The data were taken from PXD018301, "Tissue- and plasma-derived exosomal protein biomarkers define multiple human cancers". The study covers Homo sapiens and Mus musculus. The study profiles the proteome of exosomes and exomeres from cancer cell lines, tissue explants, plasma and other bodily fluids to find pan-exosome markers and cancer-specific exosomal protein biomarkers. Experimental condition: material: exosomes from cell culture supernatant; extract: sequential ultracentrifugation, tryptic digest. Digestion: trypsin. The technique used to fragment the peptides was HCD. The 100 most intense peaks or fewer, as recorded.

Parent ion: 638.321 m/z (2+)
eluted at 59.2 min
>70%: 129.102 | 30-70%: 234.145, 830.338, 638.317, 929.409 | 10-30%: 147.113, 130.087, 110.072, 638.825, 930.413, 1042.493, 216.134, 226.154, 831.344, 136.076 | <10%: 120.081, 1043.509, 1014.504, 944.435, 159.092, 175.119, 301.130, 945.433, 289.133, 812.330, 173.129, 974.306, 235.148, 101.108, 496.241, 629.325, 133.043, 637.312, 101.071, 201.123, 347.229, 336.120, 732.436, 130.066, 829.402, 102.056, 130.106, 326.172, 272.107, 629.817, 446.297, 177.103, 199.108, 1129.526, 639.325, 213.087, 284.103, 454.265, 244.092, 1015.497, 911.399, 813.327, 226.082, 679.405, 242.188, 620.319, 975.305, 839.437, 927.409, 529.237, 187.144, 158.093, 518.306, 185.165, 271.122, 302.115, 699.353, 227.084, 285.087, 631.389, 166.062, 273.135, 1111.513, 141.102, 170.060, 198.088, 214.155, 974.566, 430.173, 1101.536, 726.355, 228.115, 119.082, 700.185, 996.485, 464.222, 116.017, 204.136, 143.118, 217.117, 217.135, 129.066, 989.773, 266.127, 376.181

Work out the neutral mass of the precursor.
Using (m/z − 1.00728) × 2, the mass is 1274.627 Da.

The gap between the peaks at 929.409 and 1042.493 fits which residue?
Here the gap is 113.084, a match for leucine or isoleucine (L/I) with its residue mass of 113.084.

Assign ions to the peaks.
147.113 y_1, 234.145 y_2, 347.229 y_3, 446.297 y_4, 244.092 b_2, 529.237 b_4, 830.338 b_6, 929.409 b_7, 1042.493 b_8, 1129.526 b_9, 129.102 y_1-H2O, 130.087 y_1-NH3, 216.134 y_2-H2O, 217.117 y_2-NH3, 226.082 b_2-H2O, 812.330 b_6-H2O, 911.399 b_7-H2O, 1111.513 b_9-H2O, 102.056 a_1, 1014.504 a_8, 1101.536 a_9, 638.317 p²⁺, 173.129 internal IS-CO, 201.123 internal IS, 302.115 internal WD, 101.108 imm(K), 159.092 imm(W), 130.106 y_1-H2O 13C, 235.148 y_2 13C, 813.327 b_6-H2O 13C, 831.344 b_6 13C, 930.413 b_7 13C

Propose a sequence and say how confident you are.
ENERWDVISK
Est. probability: 85%
Could also be: ENERWN[Deamidated]VISK (5%)
The evidence is split between these peptides.

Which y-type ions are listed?
y1, y2, y3 and y4.

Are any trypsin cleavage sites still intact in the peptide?
Yes, 1: after R4.

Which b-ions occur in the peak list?
b2, b4, b6, b7, b8 and b9.

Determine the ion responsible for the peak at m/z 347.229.
Assignment for m/z 347.229: y_3, i.e. the last 3 residues (ISK), charge 1+.